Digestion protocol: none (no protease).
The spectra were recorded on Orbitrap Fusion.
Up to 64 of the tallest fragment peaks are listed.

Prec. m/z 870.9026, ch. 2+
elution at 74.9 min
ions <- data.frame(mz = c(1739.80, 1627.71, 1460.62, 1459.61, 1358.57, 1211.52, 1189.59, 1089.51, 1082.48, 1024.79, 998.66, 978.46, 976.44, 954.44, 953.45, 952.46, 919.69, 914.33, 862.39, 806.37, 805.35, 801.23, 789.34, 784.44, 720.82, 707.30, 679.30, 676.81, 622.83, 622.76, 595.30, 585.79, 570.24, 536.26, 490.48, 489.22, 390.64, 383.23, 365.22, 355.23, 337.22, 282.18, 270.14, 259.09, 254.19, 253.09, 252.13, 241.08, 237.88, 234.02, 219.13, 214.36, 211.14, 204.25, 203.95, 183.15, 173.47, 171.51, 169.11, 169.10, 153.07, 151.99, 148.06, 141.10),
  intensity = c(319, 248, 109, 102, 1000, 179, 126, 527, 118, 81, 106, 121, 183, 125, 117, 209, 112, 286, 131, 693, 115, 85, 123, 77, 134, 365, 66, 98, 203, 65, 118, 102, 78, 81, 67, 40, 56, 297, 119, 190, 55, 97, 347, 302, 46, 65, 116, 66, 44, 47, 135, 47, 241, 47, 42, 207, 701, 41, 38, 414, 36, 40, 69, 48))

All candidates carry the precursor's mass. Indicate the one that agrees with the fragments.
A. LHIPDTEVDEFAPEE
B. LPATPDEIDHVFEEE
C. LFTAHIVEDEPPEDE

Which one? B, LPATPDEIDHVFEEE. How many b and y ions match? 2 for A, 11 for B and 2 for C.

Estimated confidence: 0.99
Assignments: 148.06 y1; 183.15 a2; 211.14 b2; 252.13 internal-PAT-H2O; 254.19 a3; 259.09 y2-H2O; 270.14 internal-PAT; 282.18 b3; 355.23 a4; 365.22 b4-H2O; 383.23 b4; 536.26 b10-H2O 2+; 570.24 internal-PDEID; 585.79 b11-H2O 2+; 595.30 b6; 707.30 internal-PDEIDH; 789.34 y6; 805.35 y14-H2O 2+; 862.39 prec-NH3 2+; 952.46 b9; 1089.51 b10; 1358.57 y11; 1459.61 y12; 1460.62 y12 iso1; 1627.71 y14